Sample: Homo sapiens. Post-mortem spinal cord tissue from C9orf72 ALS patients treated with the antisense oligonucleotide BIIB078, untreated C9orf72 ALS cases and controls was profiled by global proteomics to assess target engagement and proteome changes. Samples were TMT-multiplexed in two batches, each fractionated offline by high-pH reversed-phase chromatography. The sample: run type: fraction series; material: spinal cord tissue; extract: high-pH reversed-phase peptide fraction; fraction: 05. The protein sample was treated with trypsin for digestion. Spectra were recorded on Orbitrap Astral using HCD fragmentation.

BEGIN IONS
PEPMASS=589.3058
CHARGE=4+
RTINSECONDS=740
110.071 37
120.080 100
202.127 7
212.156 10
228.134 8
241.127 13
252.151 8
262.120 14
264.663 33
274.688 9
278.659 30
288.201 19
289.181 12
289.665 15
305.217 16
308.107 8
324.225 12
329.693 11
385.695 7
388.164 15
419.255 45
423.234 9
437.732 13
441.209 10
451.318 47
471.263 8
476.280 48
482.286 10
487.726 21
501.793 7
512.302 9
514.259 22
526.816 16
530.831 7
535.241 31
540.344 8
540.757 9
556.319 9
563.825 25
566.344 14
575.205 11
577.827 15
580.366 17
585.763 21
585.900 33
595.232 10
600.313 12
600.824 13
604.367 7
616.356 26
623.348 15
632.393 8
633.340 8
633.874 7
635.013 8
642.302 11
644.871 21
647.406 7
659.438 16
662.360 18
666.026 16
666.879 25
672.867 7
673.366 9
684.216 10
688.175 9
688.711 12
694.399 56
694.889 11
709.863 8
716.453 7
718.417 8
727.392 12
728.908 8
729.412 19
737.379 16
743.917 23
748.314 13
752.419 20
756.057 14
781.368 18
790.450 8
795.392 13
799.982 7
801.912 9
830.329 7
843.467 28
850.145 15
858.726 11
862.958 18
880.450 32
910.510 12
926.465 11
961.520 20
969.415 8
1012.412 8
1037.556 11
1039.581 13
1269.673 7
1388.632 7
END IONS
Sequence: [TMTpro]-NGFEQFC[Carbamidomethyl]INFVNEK[TMTpro]
Confidence: 0.99
PTMs: a TMTpro tag on the N-terminus, carbamidomethylation on C7 and a TMTpro tag on K14
Monoisotopic mass: 2353.2022 Da
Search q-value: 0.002
Precursor neutral mass: 2353.194 Da
Matched peaks:
Imm-F: 120.080
internal C[Carbamidomethyl]IN: 388.164
b1: 419.255
y1: 451.318
b2: 476.280
y2: 580.366
b3: 623.348
y3: 694.399
y10^2: 801.912
b5: 880.450
y6-NH3: 1037.556